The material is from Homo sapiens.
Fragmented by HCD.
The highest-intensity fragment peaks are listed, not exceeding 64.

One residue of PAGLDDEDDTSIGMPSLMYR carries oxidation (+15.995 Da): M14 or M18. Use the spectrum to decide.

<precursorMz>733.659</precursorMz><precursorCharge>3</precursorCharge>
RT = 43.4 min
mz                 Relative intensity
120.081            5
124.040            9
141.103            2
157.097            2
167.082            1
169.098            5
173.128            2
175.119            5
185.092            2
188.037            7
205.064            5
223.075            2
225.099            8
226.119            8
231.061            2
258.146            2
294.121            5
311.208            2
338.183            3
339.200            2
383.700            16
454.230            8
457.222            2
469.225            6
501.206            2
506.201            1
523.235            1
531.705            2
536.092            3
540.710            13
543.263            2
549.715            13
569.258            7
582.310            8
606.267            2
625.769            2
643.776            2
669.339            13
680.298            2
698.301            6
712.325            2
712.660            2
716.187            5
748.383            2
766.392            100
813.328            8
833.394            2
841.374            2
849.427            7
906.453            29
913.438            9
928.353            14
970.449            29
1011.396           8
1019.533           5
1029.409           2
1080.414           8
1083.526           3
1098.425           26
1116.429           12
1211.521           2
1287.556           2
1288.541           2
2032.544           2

Site: M14. Peptide: PAGLDDEDDTSIGM(+15.99)PSLMYR. Modification at M14 explains y6^2 at 383.700, y5 at 669.339 and y6 at 766.392; modification at M18 does not.

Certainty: confident, 99%
Annotated peaks:
175.119  y1
338.183  y2
469.225  y3
582.310  y4
669.339  y5
766.392  y6
383.700  y6^2
913.438  y7
457.222  y7^2
970.449  y8
1083.526  y9
169.098  b2
226.119  b3
339.200  b4
454.230  b5
569.258  b6
698.301  b7
813.328  b8
928.353  b9
1029.409  b10
1116.429  b11
748.383  y6-H2O
849.427  y7-CH4SO
906.453  y8-CH4SO
1019.533  y9-CH4SO
1011.396  b10-H2O
1098.425  b11-H2O
1211.521  b12-H2O
141.103  a2
311.208  a4
712.325  p-CH4SO^3
157.097  int(PS-CO)
167.082  int(PS-H2O)
185.092  int(PS)
205.064  int(GM(+15.99))
231.061  int(DD)
258.146  int(SIG)
712.660  p-CH4SO^3 M+1